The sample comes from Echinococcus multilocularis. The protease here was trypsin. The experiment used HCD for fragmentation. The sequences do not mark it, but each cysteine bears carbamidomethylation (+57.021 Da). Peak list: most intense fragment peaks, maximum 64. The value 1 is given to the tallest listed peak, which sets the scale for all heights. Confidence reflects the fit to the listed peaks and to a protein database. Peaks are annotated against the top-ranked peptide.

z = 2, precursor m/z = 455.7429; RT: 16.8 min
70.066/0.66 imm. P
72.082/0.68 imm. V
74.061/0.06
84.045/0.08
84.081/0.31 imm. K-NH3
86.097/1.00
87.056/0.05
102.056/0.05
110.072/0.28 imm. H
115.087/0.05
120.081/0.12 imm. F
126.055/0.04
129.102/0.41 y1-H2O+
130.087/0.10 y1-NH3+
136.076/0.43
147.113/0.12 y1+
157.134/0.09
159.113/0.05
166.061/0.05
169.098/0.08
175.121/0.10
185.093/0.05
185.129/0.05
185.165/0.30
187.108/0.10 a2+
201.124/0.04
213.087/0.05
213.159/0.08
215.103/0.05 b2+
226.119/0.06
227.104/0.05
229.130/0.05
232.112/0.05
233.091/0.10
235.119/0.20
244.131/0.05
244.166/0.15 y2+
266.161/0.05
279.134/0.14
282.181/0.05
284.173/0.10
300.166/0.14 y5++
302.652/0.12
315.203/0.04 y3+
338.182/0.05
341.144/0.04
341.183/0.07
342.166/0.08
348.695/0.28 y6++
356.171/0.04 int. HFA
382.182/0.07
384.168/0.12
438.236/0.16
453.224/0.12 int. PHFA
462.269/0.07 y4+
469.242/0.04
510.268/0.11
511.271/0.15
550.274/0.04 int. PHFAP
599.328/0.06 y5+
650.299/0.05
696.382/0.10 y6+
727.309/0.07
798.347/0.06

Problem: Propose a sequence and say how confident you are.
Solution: VDPHFAPK
Posterior probability: 99%

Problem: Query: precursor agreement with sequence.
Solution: m/z (calc) = 455.7427; error = +0.4 ppm.

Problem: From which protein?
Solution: Major egg antigen p40 (onco2, B5BV14), residues 241 to 248.

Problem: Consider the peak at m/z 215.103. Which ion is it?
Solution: Peak at m/z 215.103, assigned b2+: the first 2 residues (VD), charge 1+.

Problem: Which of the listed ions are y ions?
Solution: y1, y2, y3, y4, y5 and y6.